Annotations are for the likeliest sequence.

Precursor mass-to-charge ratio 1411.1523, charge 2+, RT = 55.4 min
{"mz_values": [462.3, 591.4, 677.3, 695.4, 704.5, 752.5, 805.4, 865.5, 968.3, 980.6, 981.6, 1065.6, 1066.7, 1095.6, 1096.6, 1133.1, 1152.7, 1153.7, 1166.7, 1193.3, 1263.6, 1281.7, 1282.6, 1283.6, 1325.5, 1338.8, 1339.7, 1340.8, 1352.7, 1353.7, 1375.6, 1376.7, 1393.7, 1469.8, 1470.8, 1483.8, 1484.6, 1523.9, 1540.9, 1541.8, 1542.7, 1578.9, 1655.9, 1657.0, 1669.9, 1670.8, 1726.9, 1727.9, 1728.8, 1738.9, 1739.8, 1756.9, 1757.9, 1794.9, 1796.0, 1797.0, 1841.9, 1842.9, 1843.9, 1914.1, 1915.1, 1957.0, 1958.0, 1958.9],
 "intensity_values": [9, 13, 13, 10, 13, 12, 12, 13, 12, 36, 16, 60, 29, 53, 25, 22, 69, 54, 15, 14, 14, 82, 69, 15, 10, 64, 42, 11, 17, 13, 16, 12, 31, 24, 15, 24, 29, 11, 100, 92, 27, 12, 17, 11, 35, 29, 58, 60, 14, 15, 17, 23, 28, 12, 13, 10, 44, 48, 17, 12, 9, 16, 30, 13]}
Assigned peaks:
462.3 → y4+
591.4 → y5+
695.4 → b7+
704.5 → y6+
752.5 → b8+
805.4 → y7+
865.5 → b9+
980.6 → b10+
981.6 → b10+ isotope
1065.6 → y9+
1066.7 → y9+ isotope
1095.6 → b11+
1096.6 → b11+ isotope
1152.7 → y10+
1153.7 → y10+ isotope
1166.7 → b12+
1281.7 → y11+ or b13+
1325.5 → y25++
1338.8 → y12+
1339.7 → y12+ isotope
1352.7 → b14+
1353.7 → b14+ isotope
1469.8 → y13+
1470.8 → y13+ isotope
1483.8 → b15+
1523.9 → y14-NH3+
1540.9 → y14+
1541.8 → y14+ isotope
1655.9 → y15+
1657.0 → y15+ isotope
1669.9 → b17+
1670.8 → b17+ isotope
1726.9 → y16+
1727.9 → y16+ isotope
1738.9 → b18-H2O+
1756.9 → b18+
1757.9 → b18+ isotope
1841.9 → y17+
1842.9 → y17+ isotope
1957.0 → y18+
Top hit: ATNAISHGLDDADAMGESPYTLEVTSR
ID confidence: firm, 99%
Competing matches: none
Modifications: none
Precursor mass error: +1.0 ppm
Share of listed intensity explained: 75%
Backbone bonds with an ion: 16 of 26
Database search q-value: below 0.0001
Protein's organism: Cutibacterium granulosum
Order taken from the database: A1-T2, N3-H7, G16-E17, P19-Y20, V24-R27

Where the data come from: This one is from Cutibacterium granulosum DSM 20700. For digestion, trypsin was used. Spectra were acquired by CID fragmentation; the instrument was Orbitrap Fusion Lumos. Low-resolution MS/MS; allow 0.5 m/z on fragment masses.